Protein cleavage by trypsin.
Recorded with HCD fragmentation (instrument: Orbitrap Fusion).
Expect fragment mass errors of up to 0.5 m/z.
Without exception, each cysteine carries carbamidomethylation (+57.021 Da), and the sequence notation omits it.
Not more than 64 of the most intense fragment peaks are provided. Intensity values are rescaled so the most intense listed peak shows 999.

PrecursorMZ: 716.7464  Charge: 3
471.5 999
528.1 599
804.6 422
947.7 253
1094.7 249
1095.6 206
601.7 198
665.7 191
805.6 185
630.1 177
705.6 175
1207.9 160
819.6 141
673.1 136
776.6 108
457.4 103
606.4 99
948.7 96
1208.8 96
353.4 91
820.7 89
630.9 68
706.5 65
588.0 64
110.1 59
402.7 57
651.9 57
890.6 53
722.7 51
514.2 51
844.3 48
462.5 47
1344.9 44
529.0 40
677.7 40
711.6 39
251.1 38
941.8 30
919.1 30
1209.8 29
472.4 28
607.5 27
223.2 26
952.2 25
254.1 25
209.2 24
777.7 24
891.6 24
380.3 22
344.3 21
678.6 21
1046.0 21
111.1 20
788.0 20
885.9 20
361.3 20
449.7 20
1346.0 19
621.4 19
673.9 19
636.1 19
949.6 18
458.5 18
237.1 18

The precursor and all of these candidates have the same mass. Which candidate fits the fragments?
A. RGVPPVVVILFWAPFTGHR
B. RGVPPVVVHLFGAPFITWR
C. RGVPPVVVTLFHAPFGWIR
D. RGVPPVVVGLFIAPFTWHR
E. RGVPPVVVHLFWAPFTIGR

B (RGVPPVVVHLFGAPFITWR).

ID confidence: high, 99%
Fragment matches: 110.1 imm. H, 344.3 y2-NH3, 353.4 b7 2+, 361.3 y2, 471.5 b9 2+, 528.1 b10 2+, 601.7 b11 2+, 606.4 b6, 607.5 b6 iso1, 630.1 b12 2+, 665.7 b13 2+, 673.1 y11 2+, 705.6 b7, 706.5 b7 iso1, 722.7 y12 2+, 776.6 a8, 804.6 b8, 805.6 b8 iso1, 819.6 y6, 820.7 y6 iso1, 844.3 b16 2+, 890.6 y7, 891.6 y7 iso1, 941.8 b9, 947.7 y8, 948.7 y8 iso1, 1094.7 y9, 1095.6 y9 iso1, 1207.9 y10, 1208.8 y10 iso1, 1344.9 y11, 1346.0 y11 iso1